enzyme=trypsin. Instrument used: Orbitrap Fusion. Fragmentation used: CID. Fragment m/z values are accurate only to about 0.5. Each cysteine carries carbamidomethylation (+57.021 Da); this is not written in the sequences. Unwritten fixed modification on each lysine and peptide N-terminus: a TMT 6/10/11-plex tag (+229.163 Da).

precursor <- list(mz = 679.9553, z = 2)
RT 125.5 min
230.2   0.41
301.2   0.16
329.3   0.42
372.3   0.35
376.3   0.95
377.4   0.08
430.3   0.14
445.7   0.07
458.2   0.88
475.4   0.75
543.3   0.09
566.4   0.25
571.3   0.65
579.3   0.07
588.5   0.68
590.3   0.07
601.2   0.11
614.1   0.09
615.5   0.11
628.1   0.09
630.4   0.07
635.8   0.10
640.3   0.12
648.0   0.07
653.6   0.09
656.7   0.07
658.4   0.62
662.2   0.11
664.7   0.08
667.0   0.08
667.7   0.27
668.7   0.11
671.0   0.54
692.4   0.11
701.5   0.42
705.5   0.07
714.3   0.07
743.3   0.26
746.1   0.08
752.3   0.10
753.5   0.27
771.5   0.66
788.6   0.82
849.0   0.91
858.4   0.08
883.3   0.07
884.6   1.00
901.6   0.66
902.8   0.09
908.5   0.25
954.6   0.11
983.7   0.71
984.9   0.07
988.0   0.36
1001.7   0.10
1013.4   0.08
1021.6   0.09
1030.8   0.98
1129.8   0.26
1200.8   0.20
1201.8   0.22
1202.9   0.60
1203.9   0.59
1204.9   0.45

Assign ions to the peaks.
y1: 376.3
y2: 475.4
y3: 588.5
y4: 701.5
y5: 788.6
y6: 901.6
y7: 1030.8
b1: 329.3
b2: 458.2
b3: 571.3
b4: 658.4
b5: 771.5
b6: 884.6
b7: 983.7
b5-18: 753.5
a1: 301.2
a2: 430.3
a3: 543.3
a4: 630.4
p-18^2+: 671.0
y1 isotope: 377.4
y6 isotope: 902.8

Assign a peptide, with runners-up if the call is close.
VELSLLVK, probability 0.99

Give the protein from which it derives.
Eukaryotic translation initiation factor 5 (PAPYR_3947, A0ABQ8UN48), residues 180 to 187.

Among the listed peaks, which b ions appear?
b1, b2, b3, b4, b5, b6 and b7.

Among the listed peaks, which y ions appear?
y1, y2, y3, y4, y5, y6 and y7.